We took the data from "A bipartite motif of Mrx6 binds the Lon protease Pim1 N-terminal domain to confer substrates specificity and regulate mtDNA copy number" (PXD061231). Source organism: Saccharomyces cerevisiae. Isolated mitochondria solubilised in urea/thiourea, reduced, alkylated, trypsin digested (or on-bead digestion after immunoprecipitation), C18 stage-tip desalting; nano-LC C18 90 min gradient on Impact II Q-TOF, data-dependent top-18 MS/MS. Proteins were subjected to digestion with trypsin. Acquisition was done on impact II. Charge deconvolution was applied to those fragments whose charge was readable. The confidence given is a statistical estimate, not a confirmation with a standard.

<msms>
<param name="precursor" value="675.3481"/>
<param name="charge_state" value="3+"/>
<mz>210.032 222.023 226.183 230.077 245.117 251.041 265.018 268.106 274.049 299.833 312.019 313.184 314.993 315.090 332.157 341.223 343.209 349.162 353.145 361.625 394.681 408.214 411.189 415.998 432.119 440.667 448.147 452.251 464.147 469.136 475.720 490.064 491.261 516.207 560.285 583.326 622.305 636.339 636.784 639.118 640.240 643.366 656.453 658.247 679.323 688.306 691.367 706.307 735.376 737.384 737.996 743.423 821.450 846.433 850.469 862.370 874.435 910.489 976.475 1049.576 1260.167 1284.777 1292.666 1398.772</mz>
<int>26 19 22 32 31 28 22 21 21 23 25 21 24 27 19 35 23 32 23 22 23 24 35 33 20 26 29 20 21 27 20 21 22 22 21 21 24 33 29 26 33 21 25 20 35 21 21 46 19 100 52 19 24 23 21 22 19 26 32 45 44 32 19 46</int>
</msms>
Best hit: NDVYDVGVLAQITSAFPSK - fairly confident, 90%
Modifications: none
Molecular formula: C91H142N22O30
Theoretical neutral mass: 2023.0262 Da
Precursor mass error: -1.9 ppm
Matched intensity: 18%
Bonds covered: 6 of 18
Source protein: Lon protease homolog, mitochondrial (PIM1, P36775)
Measured neutral mass: 2023.022 Da
Peak identities:
y6: 636.339
y7: 737.384
y8: 850.469
y10: 1049.576
b2: 230.077
b6: 706.307
y3-H2O: 313.184
b6-H2O: 688.306